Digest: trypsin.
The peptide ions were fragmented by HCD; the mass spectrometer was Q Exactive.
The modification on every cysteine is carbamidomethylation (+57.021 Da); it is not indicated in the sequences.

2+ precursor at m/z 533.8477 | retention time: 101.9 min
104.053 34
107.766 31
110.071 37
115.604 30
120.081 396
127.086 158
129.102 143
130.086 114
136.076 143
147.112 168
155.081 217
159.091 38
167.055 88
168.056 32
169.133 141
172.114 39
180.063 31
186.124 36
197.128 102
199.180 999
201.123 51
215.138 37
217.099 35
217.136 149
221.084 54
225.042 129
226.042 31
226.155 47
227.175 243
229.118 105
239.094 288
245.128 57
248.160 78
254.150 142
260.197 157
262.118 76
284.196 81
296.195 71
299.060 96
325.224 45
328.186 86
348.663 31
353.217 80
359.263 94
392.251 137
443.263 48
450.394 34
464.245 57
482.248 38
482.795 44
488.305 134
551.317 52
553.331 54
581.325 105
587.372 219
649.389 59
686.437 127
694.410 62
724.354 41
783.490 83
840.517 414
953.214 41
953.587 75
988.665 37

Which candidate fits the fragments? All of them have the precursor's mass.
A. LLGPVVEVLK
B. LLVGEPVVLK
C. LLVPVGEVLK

Answer: A, LLGPVVEVLK.

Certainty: 99%
Peaks accounted for: 199.180 a(2), 840.517 y(8), 227.175 b(2), 587.372 y(5), 155.081 int GP, 147.112 y(1), 127.086 int GP-28, 260.197 y(2), 129.102 y(1)-18, 254.150 int GPV, 169.133 int PV-28, 392.251 y(7)^2, 488.305 y(4), 686.437 y(6), 130.086 y(1)-17, 229.118 int VE, 197.128 int PV, 359.263 y(3), 328.186 int VVE, 783.490 y(7), 284.196 b(3), 353.217 int GPVV, 953.587 y(9), 296.195 int PVV, 201.123 int VE-28